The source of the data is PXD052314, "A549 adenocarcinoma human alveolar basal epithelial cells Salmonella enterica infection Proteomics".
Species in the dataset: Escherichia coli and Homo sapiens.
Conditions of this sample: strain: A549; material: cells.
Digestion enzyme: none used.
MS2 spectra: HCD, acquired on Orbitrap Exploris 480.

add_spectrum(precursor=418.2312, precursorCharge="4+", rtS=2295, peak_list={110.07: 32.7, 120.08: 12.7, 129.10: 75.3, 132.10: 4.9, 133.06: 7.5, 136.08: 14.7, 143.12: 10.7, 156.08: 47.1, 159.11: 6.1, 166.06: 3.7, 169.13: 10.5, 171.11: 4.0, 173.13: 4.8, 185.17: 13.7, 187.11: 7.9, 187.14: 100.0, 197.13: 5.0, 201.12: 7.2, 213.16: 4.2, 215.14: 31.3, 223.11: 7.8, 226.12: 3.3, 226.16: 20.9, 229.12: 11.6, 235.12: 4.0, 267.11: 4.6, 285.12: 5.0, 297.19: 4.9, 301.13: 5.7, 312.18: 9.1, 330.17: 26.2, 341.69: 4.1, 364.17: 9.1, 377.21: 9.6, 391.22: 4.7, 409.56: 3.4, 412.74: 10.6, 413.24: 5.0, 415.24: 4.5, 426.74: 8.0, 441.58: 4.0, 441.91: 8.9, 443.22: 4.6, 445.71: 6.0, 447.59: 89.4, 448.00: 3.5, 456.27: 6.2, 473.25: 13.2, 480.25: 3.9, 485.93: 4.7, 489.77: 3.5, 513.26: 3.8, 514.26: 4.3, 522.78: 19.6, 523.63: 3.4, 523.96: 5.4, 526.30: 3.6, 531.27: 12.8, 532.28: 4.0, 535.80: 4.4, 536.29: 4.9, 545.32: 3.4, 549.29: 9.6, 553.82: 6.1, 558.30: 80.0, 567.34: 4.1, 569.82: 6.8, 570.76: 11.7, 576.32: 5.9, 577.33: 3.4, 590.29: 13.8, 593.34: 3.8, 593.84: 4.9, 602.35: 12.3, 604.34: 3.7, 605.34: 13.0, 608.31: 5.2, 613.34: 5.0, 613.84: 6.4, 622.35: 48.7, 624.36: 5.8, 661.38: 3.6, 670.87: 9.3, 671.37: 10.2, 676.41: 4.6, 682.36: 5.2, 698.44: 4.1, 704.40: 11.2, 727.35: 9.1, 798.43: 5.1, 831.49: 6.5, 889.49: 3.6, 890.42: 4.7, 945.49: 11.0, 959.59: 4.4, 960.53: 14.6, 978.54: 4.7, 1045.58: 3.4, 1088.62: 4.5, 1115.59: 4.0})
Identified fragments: y1 = 156.08, y2 = 285.12, y4 = 514.26, y6 = 798.43, y7 = 945.49, y7++ = 473.25, y8++ = 522.78, y9 = 1115.59, y9++ = 558.30, y10++ = 622.35, y10+++ = 415.24, y11++ = 670.87, y11+++ = 447.59, y12+++ = 485.93, y13+++ = 523.63, b2 = 215.14, b3 = 330.17, y2-H2O = 267.11, y9-H2O++ = 549.29, y10-H2O++ = 613.34, b2-H2O = 197.13, a2 = 187.14, AV-CO internal = 143.12, AV internal = 171.11, LD-CO internal = 201.12, PK internal = 226.16, LD internal = 229.12, PKA internal = 297.19, Imm-H = 110.07, Imm-F = 120.08, y13+++ isotope = 523.96, y10-H2O++ isotope = 613.84, y11++ isotope = 671.37
Hits:
* TLDPKAVFQRTKEH - 99%
Formula: C74H120N22O22; Theoretical neutral mass: 1668.8948 Da; Share of listed intensity explained: 57%; Bonds covered: 11 of 13; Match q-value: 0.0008; Protein match: N(6)-adenosine-methyltransferase non-catalytic subunit METTL14 (METTL14, Q9HCE5); Location: 274-287; Protein's organism: Homo sapiens; Order not shown by the fragments: Q9-R10, T11-K12
Probably mixed in: ARNPKDVAVSYYHFHRM/5 at m/z 419.01, with y3 = 443.22, b5 = 567.34, y4 = 590.29, b6 = 682.36, y5 = 727.35